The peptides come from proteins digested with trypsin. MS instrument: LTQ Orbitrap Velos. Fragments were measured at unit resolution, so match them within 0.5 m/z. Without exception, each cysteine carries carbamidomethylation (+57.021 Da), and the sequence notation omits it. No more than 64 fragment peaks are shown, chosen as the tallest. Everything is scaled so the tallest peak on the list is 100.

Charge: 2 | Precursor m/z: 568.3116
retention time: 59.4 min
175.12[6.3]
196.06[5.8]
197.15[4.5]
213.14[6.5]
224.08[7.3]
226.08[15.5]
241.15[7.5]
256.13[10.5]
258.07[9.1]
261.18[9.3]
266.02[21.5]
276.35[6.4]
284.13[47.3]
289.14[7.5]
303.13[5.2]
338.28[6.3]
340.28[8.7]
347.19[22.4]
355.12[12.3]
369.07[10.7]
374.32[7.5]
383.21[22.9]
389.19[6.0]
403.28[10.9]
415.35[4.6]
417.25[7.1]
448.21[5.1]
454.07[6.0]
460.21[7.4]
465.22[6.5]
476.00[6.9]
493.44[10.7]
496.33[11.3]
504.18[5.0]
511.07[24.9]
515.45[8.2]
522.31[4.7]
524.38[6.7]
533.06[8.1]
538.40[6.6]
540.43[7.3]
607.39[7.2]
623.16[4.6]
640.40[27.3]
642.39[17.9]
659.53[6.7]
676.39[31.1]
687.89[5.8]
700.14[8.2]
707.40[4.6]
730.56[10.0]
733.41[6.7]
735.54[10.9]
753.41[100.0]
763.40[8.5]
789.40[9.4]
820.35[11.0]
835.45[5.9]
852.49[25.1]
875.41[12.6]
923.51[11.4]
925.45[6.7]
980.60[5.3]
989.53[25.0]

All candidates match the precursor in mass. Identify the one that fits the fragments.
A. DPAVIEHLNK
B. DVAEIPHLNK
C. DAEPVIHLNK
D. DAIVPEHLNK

A

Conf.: 0.99
Fragment annotation:
mz,ion
213.14,b2
256.13,a3
261.18,y2
266.02,b3-H2O
284.13,b3
355.12,a4
374.32,y3
383.21,b4
496.33,b5
511.07,y9++
607.39,b6-H2O
640.40,y5
753.41,y6
835.45,y7-NH3
852.49,y7
875.41,b8
923.51,y8
989.53,b9